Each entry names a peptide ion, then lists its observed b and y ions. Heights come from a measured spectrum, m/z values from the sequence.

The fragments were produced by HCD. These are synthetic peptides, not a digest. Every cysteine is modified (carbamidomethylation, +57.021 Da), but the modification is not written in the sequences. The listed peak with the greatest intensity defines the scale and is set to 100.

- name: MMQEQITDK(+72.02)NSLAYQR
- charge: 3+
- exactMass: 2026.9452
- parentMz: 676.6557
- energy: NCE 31
m/z, height, Ion
175.119, 100, y1
263.088, 11, b2
303.178, 42, y2
391.147, 16, b3
466.241, 45, y3
520.189, 19, b4
537.278, 90, y4
634.318, 3, y10++
646.286, 3, b10++
648.248, 10, b5
650.362, 40, y5
690.859, 2, y11++
737.394, 57, y6
761.332, 8, b6
851.437, 45, y7
883.439, 2, y14++
977.407, 5, b8
1051.553, 9, y8
1166.580, 8, y9
1267.628, 2, y10
1508.770, 1, y12

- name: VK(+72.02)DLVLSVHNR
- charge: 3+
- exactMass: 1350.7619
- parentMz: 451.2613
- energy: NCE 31
m/z, height, Ion
175.119, 34, y1
208.113, 6, b3++
213.614, 27, y3++
263.148, 5, y4++
289.162, 21, y2
300.192, 48, b2
306.664, 14, y5++
363.206, 20, y6++
370.731, 1, b6++
412.741, 15, y7++
414.247, 3, b7++
415.219, 35, b3
426.221, 62, y3
469.283, 9, y8++
525.289, 32, y4
526.796, 18, y9++
528.303, 43, b4
612.321, 100, y5
626.854, 17, y10++
627.371, 38, b5
725.405, 83, y6
740.455, 2, b6
824.474, 26, y7
937.558, 8, y8
1052.585, 4, y9

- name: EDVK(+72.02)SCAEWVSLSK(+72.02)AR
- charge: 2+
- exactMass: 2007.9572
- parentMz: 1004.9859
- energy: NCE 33
m/z, height, Ion
175.119, 25, y1
245.077, 27, b2
246.156, 11, y2
344.145, 5, b3
446.272, 12, y3
533.304, 35, y4
544.261, 7, b4
631.293, 4, b5
646.388, 22, y5
733.420, 100, y6
832.489, 54, y7
1018.568, 79, y8
1147.611, 51, y9
1218.648, 51, y10

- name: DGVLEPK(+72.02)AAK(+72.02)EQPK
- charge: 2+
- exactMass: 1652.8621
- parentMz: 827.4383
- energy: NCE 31
m/z, height, Ion
147.113, 15, y1
173.056, 8, b2
244.166, 13, y2
272.124, 90, b3
372.224, 8, y3
385.208, 26, b4
406.213, 6, b7++
422.232, 3, y7++
501.267, 7, y4
514.251, 12, b5
522.290, 6, y8++
570.817, 88, y9++
691.880, 3, y11++
701.383, 17, y5
754.386, 1, b13++
772.420, 18, y6
811.420, 5, b7
843.457, 16, y7
953.494, 1, b9
1043.573, 7, y8
1140.626, 100, y9
1269.668, 12, y10
1382.753, 6, y11
1507.764, 1, b13

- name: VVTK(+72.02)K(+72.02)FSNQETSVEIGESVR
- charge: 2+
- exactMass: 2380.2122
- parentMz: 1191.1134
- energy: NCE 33
m/z, height, Ion
175.119, 43, y1
199.144, 25, b2
274.187, 11, y2
300.192, 16, b3
361.219, 42, y3
500.308, 9, b4
547.283, 100, y5
660.367, 52, y6
700.424, 14, b5
789.410, 56, y7
847.492, 10, b6
861.433, 19, b14++
888.479, 22, y8
975.511, 37, y9
1076.558, 46, y10
1205.601, 33, y11
1333.659, 24, y12
1447.702, 17, y13
1534.734, 54, y14
1681.803, 50, y15

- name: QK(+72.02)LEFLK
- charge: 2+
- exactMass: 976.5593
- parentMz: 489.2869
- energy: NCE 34
m/z, height, Ion
147.113, 100, y1
260.197, 54, y2
325.200, 2, y5++
329.182, 15, b2
407.265, 53, y3
442.266, 4, b3
536.308, 44, y4
571.309, 6, b4
649.392, 88, y5
718.377, 3, b5
831.461, 4, b6
849.508, 13, y6

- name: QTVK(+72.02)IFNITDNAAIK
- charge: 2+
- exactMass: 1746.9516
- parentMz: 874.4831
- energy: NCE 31
m/z, height, Ion
147.113, 83, y1
230.114, 29, b2
260.197, 13, y2
329.182, 55, b3
331.234, 14, y3
402.271, 12, y4
480.261, 21, y9++
516.314, 40, y5
529.298, 47, b4
631.341, 32, y6
642.382, 12, b5
732.389, 33, y7
845.473, 6, y8
959.516, 36, y9
1016.578, 3, b8
1106.584, 100, y10
1117.625, 6, b9
1219.668, 49, y11
1419.784, 20, y12
1518.853, 5, y13

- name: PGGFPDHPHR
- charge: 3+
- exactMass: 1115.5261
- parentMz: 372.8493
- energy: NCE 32
m/z, height, Ion
155.081, 15, b2
156.593, 2, y2++
175.119, 66, y1
205.119, 36, y3++
212.103, 21, b3
273.648, 23, y4++
312.178, 21, y2
354.659, 20, b7++
359.171, 33, b4
379.688, 63, y6++
409.231, 100, y3
453.222, 16, y7++
481.733, 2, y8++
510.244, 39, y9++
546.290, 26, y4
571.251, 16, b6
661.316, 6, y5
708.310, 1, b7
758.369, 30, y6

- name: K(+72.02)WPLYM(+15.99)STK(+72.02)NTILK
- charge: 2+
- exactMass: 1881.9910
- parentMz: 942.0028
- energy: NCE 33
m/z, height, Ion
147.113, 52, y1
260.197, 63, y2
373.281, 15, y3
387.203, 100, b2
474.329, 18, y4
484.255, 15, b3
562.305, 10, y9++
588.372, 32, y5
748.905, 88, y12++
788.488, 31, y6
841.945, 18, y13++
889.535, 40, y7
976.567, 87, y8
1123.603, 55, y9
1286.666, 69, y10
1399.750, 25, y11
1496.803, 95, y12

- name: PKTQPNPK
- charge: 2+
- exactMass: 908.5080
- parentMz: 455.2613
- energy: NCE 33
m/z, height, Ion
147.113, 1, y1
228.134, 1, y4++
244.166, 1, y2
358.208, 1, y3
455.261, 100, y4

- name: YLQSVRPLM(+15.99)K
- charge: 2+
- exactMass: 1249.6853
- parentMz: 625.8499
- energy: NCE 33
m/z, height, Ion
147.113, 10, y1
277.155, 36, b2
294.148, 9, y2
405.213, 10, b3
487.776, 33, y8++
504.285, 13, y4
544.318, 33, y9++
552.797, 2, b9++
660.386, 17, y5
747.415, 18, b6
759.455, 16, y6
846.487, 78, y7
957.552, 22, b8
974.545, 100, y8
1087.629, 12, y9
1104.587, 5, b9